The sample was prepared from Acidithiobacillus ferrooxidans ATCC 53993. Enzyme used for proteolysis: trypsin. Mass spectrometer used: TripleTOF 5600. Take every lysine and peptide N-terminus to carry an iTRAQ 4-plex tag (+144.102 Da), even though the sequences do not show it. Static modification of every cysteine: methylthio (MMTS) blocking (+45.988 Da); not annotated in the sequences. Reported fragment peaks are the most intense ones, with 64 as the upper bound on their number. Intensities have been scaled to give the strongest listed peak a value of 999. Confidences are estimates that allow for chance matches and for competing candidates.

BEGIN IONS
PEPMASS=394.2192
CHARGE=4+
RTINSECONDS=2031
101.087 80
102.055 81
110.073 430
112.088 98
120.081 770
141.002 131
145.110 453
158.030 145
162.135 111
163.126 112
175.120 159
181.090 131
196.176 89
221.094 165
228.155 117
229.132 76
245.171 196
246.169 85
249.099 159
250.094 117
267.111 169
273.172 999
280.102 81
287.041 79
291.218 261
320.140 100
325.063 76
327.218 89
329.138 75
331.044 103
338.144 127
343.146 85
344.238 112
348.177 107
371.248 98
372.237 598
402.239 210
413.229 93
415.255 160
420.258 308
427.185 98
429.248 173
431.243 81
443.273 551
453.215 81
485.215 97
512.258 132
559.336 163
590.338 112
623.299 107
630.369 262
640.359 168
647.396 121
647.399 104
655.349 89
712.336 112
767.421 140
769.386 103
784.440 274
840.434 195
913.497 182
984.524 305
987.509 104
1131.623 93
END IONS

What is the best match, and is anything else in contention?
1. QVAFAEHAREK, confident

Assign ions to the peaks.
y1: 291.22
y2: 420.26
y4: 647.40
y5: 784.44
y6: 913.50
y7: 984.52
y8: 1131.62
b1: 273.17
b2: 372.24
b3: 443.27
b4: 590.34
y2-H2O: 402.24
y3-NH3: 559.34
y4-NH3: 630.37
y5-NH3: 767.42
a1: 245.17
a2: 344.24
int EH-H2O: 249.10
int EH: 267.11
int AEH: 338.14
int FAEH: 485.22
imm E: 102.06
imm H: 110.07
imm R-NH3: 112.09
imm F: 120.08
intact tag: 145.11

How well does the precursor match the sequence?
The calculated value is m/z 394.2227, and the resulting error is -8.8 ppm.